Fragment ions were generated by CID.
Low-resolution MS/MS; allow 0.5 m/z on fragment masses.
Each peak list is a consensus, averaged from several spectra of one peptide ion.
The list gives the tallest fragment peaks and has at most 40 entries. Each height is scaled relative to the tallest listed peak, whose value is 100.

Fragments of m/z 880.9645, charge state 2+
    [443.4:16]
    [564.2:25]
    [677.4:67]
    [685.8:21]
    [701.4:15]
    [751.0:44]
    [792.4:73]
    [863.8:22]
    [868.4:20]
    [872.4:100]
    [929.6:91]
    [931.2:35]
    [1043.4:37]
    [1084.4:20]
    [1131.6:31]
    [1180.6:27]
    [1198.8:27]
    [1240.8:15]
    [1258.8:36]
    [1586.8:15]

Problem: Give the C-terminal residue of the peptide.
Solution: Arginine, symbol R.

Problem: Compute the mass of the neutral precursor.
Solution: 1759.914 Da, i.e. (m/z − 1.00728) × 2.

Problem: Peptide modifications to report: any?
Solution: No reportable modification.

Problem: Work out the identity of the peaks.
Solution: 564.2 -> y4, 677.4 -> y5, 685.8 -> y11-18^2 or y11-17^2, 701.4 -> b6-18, 751.0 -> y12^2, 792.4 -> y6, 929.6 -> y7, 1084.4 -> b9, 1180.6 -> b10-17, 1240.8 -> y10-18, 1258.8 -> y10, 1586.8 -> b13

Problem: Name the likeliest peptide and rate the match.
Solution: LFIEESIHDIFLER
Estimated confidence: high

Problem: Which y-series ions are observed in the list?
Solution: y4, y5, y6, y7, y10 and y12.

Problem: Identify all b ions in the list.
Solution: b9 and b13.

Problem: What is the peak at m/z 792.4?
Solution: The peak at m/z 792.4 is y6: the last 6 residues (DIFLER), charge 1+.